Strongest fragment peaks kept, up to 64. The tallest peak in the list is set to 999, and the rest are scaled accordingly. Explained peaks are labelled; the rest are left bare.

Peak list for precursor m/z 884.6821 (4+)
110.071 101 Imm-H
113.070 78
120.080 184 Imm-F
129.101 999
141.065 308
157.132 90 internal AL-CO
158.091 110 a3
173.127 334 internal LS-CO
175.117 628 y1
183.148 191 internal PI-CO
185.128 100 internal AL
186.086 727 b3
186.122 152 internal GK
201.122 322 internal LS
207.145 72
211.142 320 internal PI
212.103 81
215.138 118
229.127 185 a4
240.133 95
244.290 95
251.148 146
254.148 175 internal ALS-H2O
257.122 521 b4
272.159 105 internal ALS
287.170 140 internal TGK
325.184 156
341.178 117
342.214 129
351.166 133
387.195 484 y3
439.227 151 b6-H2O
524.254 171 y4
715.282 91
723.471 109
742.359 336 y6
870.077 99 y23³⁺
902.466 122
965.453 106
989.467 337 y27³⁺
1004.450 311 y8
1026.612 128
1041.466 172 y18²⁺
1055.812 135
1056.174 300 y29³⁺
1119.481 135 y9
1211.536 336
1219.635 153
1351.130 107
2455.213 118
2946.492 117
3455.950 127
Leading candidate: GGAALSIASVTGKPIMFASN[+0.9840]GEKLDDFDAFHPDR (tentative, 55%) or GGAALSIASVTGKPIMFASNGEKLDDFDAFHPDR picked at isotope +1 (doubtful, 35%)
Either deamidation, or the instrument picked a heavier isotope.
Protein match: Signal recognition particle protein (ffh, O69874) | Species: Streptomyces coelicolor | Measured neutral mass: 3534.699 Da

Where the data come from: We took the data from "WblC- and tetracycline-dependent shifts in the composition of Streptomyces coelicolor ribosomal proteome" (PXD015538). Origin (species): Streptomyces coelicolor A3(2). Sample details: strain: A3(2); material: 70S ribosome fraction; genotype: wild type; treatment: untreated. Digestion enzyme: trypsin. MS2 spectra: HCD, acquired on Q Exactive.